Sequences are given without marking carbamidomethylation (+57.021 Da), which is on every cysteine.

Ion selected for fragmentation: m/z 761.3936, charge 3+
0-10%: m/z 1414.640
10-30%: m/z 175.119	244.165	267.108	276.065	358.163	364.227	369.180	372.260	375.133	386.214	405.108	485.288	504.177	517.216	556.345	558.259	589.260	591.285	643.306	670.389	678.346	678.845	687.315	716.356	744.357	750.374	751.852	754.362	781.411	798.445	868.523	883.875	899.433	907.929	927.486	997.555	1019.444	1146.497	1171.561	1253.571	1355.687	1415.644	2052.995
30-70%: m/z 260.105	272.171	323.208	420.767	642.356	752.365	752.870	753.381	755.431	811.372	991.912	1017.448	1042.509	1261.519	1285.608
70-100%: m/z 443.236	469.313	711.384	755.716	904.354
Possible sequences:
1. RLKEDILENEDEQNSPPKK | 99%
Modifications: none
Formula: C96H160N28O36
Explained intensity: 35%
Backbone bonds with an ion: 12 of 18
Protein match: Sister chromatid cohesion protein PDS5 homolog B (PDS5B, Q9NTI5)
Residues: 1269-1287
Taxon: Homo sapiens
Peak annotations:
323.208: PPK internal
358.163: EDI internal
372.260: y(3)
469.313: y(4)
556.345: y(5)
642.356: b(5)
643.306: y(11)^2
670.389: y(6)
678.346: b(11)^2
755.431: b(6)
755.716: prec-NH3^3
781.411: y(7)-NH3
798.445: y(7)
868.523: b(7)
927.486: y(8)
997.555: b(8)
1042.509: y(9)
1171.561: y(10)
1285.608: y(11)
1355.687: b(11)
1414.640: y(12)
1415.644: y(12) iso1

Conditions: Sample: Homo sapiens. Recorded for this sample: material: peripheral blood mononuclear cell nuclear extract; treatment: none (nuclear proteome); extract: nuclear extract, FASP digest; method: label-free, SAX fractionation; fraction: SAX pH 8. Proteins were proteolysed with trypsin. Fragmented using HCD.